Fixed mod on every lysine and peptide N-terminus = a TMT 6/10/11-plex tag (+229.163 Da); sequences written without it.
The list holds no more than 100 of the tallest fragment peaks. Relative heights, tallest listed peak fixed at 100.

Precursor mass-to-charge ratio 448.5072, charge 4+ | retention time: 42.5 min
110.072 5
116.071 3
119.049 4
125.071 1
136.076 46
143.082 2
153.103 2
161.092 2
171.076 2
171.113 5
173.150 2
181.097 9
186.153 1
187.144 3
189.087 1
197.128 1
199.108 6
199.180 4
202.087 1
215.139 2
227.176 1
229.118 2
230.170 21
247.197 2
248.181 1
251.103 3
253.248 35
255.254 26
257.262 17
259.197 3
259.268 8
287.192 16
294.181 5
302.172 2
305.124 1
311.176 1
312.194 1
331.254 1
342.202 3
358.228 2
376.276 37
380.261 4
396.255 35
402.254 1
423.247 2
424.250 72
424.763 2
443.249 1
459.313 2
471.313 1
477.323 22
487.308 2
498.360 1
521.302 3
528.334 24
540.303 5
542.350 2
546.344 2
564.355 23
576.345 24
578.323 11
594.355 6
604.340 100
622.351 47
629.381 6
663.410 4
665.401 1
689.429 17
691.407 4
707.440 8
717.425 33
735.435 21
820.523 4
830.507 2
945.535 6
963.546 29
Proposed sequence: GHPTLIDYTSTK
Probability: 99%
Not ruled out: none
Modifications: only the fixed ones
Calculated monoisotopic mass: 1789.9980 Da
Precursor error: +0.9 ppm
Protein: NADPH-dependent aldehyde reductase 1 (KIW84_030484, A0A9D4XPH4)
Residues: 190-201
Species: Pisum sativum
Observed mass: 1790.000 Da
Explained peaks: [(110.07, "Imm-H"), (136.08, "Imm-Y"), (161.09, "internal-TS-CO"), (171.08, "internal-TS-H2O"), (171.11, "internal-PT-CO"), (181.10, "internal-PT-H2O"), (187.14, "internal-TL-CO"), (189.09, "internal-TS"), (197.13, "internal-TL-H2O"), (199.11, "internal-PT"), (199.18, "internal-LI-CO"), (215.14, "internal-TL"), (227.18, "internal-LI"), (229.12, "internal-ID"), (230.17, "intact tag"), (259.20, "a1+"), (287.19, "b1+"), (294.18, "internal-PTL-H2O"), (312.19, "internal-PTL"), (342.20, "internal-LID"), (376.28, "y1+"), (396.26, "a2+"), (424.25, "b2+"), (424.76, "b6++"), (443.25, "internal-TLID"), (459.31, "y2-H2O+"), (477.32, "y2+"), (521.30, "b3+"), (540.30, "internal-PTLID"), (546.34, "y3-H2O+"), (564.36, "y3+"), (594.36, "a4+"), (604.34, "b4-H2O+"), (622.35, "b4+"), (665.40, "y4+"), (707.44, "a5+"), (717.43, "b5-H2O+"), (735.44, "b5+"), (830.51, "b6-H2O+"), (945.54, "b7-H2O+"), (963.55, "b7+")]

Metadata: organism=Lathyrus oleraceus subsp. oleraceus. The proteins had been digested by trypsin. Which instrument? Q Exactive.